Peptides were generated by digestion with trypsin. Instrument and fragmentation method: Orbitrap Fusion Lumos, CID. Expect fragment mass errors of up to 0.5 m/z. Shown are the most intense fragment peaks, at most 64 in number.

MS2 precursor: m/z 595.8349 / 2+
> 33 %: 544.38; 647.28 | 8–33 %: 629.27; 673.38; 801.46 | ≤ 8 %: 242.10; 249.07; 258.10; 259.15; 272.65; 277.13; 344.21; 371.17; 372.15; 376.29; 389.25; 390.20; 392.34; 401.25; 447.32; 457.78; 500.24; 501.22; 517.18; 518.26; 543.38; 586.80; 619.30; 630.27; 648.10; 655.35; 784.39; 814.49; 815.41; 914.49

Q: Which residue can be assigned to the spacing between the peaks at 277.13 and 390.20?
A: Observed difference: 113.07. Matching residue: leucine or isoleucine (L/I). Residue mass: 113.08.

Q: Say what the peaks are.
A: 277.13: b2 | 372.15: b3-H2O | 376.29: y1 | 390.20: b3 | 392.34: y5-H2O++ | 401.25: y5++ | 447.32: y2 | 457.78: y6++ | 500.24: b4-H2O | 518.26: b4 | 544.38: y3 | 586.80: p-H2O++ | 619.30: a5 | 629.27: b5-H2O | 647.28: b5 | 648.10: b5 M+1 | 673.38: y4 | 801.46: y5 | 815.41: b7

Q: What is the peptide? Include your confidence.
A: EFIQEPAK[+229.1629]
Conf.: high
Next best: none found

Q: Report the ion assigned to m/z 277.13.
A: The peak at m/z 277.13 is assigned to b2, which represents the first 2 residues (EF), charge 1+.